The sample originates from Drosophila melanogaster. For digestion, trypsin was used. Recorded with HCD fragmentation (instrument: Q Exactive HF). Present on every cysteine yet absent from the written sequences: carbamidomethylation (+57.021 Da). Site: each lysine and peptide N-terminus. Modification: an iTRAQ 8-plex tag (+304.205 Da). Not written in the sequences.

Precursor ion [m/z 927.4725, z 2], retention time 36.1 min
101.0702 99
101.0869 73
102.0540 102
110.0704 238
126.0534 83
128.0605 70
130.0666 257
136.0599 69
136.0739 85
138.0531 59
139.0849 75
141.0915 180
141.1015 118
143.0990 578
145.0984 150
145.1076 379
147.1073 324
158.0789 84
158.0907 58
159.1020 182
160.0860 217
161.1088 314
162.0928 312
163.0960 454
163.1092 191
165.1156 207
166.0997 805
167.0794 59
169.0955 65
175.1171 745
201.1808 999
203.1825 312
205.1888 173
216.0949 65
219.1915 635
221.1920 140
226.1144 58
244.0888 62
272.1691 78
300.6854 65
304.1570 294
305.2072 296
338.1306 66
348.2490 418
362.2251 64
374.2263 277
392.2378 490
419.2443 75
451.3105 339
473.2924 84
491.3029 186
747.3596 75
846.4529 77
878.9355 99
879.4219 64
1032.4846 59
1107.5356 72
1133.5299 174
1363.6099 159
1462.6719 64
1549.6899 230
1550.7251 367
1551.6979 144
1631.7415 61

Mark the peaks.
175.1171 y(1) +R | 304.1570 y(2) +E | 747.3596 y(6) | 1032.4846 y(9) +GVE | 1133.5299 y(10) +T | 1363.6099 y(12) +TE | 1462.6719 y(13) +V | 392.2378 b(1) +S | 491.3029 b(2) +V | 158.0907 y(1)-17 | 473.2924 b(2)-18 | 102.0540 imm E | 305.2072 intact tag

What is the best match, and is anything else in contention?
SVTETGVELSNEER
Match probability: 0.99

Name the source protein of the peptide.
14-3-3 protein zeta (14-3-3zeta, P29310), residues 31 to 44; it is shared, with other genes numbering 1.

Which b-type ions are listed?
b1 and b2.

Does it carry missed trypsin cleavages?
It has none.

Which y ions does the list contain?
y1, y2, y6, y9, y10, y12 and y13.